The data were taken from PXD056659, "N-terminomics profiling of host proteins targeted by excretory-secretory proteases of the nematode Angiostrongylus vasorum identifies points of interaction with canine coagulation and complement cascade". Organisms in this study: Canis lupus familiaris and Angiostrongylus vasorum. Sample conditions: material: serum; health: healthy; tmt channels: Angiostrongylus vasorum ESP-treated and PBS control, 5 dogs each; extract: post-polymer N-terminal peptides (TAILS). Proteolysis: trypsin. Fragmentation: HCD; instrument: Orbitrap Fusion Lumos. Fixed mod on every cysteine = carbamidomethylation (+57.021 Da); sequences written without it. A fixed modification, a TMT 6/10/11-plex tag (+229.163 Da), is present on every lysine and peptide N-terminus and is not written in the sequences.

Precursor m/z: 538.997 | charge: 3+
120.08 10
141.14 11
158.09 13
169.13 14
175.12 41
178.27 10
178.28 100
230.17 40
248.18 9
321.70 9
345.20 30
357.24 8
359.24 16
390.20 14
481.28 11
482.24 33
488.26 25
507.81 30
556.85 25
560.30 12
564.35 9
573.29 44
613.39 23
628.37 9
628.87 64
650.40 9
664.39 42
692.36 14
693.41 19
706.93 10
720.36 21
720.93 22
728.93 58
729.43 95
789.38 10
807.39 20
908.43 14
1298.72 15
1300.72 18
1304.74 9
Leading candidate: CLGPKIEALR
Assignment confidence: near certain, 99%
Modified residues: only the fixed ones
Calculated mass: 1613.9693 Da
Bond coverage: 8 of 9
From protein: Albumin (ALB, P49822)
Residues: 201-210
Cleavage: one end was not made by the enzyme
Peak identities: 175.12 [y1], 359.24 [y3], 556.85 [y8^2], 613.39 [y9^2], 390.20 [b1], 560.30 [b3], 507.81 [b5^2], 564.35 [b6^2], 628.87 [b7^2], 664.39 [b8^2], 720.93 [b9^2], 158.09 [y1-NH3], 230.17 [tag ion]